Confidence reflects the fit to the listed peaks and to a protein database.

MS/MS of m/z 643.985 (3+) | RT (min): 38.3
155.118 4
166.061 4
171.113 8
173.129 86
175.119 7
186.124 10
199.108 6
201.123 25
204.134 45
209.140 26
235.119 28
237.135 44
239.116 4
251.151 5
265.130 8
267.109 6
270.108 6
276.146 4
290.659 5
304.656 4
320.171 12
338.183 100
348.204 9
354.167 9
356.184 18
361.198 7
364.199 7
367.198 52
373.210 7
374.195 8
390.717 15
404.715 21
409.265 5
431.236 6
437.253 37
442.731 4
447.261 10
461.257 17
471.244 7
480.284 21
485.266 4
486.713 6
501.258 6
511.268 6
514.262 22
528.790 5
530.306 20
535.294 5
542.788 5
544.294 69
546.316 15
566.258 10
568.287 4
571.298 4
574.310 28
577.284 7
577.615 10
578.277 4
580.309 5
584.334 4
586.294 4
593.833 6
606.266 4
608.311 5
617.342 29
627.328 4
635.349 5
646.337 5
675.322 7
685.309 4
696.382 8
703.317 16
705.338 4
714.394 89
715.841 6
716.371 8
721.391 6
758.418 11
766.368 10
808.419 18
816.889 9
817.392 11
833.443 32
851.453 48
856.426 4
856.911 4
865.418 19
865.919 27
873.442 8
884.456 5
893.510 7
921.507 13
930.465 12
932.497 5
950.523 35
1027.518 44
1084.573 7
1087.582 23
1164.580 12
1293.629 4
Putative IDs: {"VTPTTHEHPGDIDVQQR": "secure, 99%"}
Modified residues: none; Calculated mass: 1928.9341 Da; Explained intensity: 26%; Bonds covered: 12 of 16; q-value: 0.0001; From protein: Piwi-like protein Siwi (Siwi, A8D8P8); Species: Bombyx mori
Labelled peaks: 173.129 -> a2, 175.119 -> y1, 201.123 -> b2, 270.108 -> internal-PGD, 431.236 -> y3, 514.262 -> y9++, 530.306 -> y4, 566.258 -> internal-PTTHE, 577.284 -> y15+++, 577.615 -> y15+++ isotope, 627.328 -> y5-H2O, 703.317 -> internal-PTTHEH, 715.841 -> y12++, 758.418 -> y6, 766.368 -> b7, 816.889 -> y14++, 817.392 -> y14++ isotope, 856.911 -> y15-NH3++, 865.418 -> y15++, 865.919 -> y15++ isotope, 873.442 -> y7, 930.465 -> y8, 1027.518 -> y9, 1164.580 -> y10, 1293.629 -> y11

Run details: Organism of origin: Bombyx mori. Experimental condition: material: whole animal; time: egg, freshly laid (white); stage: egg. For digestion, trypsin was used. MS instrument: Orbitrap Exploris 480 | fragmentation: HCD.